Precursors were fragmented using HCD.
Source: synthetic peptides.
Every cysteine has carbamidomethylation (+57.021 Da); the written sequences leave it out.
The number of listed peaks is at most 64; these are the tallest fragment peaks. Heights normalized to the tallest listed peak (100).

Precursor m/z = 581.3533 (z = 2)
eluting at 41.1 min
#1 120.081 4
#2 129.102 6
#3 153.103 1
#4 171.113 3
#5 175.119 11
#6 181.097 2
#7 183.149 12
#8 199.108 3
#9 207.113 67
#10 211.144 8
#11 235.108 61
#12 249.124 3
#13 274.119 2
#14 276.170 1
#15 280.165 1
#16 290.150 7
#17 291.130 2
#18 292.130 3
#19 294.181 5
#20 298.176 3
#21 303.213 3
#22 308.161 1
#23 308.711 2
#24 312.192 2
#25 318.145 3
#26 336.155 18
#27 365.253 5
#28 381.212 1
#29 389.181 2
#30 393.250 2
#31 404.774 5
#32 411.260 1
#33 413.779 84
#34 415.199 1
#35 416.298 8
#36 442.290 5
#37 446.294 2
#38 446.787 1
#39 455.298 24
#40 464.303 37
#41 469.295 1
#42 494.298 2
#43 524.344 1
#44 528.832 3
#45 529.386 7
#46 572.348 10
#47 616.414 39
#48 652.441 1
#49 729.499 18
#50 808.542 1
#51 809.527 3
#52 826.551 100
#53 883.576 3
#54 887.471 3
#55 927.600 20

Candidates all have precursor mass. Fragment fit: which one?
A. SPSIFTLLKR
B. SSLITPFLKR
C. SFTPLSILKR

SFTPLSILKR, choice C.

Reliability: 0.99
Fragment ions: [(120.081, "F immonium"), (171.113, "int(TP-CO)"), (175.119, "y1"), (181.097, "int(TP-H2O)"), (183.149, "int(PL-CO)"), (199.108, "int(TP)"), (207.113, "a2"), (211.144, "int(PL)"), (235.108, "b2"), (249.124, "int(FT)"), (280.165, "int(PLS-H2O)"), (294.181, "int(TPL-H2O)"), (298.176, "int(PLS)"), (303.213, "y2"), (308.161, "a3"), (308.711, "y5++"), (312.192, "int(TPL)"), (318.145, "b3-H2O"), (336.155, "b3"), (365.253, "y6++"), (404.774, "y7-H2O++"), (411.260, "int(PLSI)"), (413.779, "y7++"), (415.199, "b4-H2O"), (416.298, "y3"), (455.298, "y8-H2O++"), (464.303, "y8++"), (494.298, "b9++"), (524.344, "int(PLSIL)"), (528.832, "y9-H2O++"), (529.386, "y4"), (572.348, "precursor-H2O++"), (616.414, "y5"), (652.441, "int(PLSILK)"), (729.499, "y6"), (808.542, "y7-H2O"), (809.527, "y7-NH3"), (826.551, "y7"), (927.600, "y8")]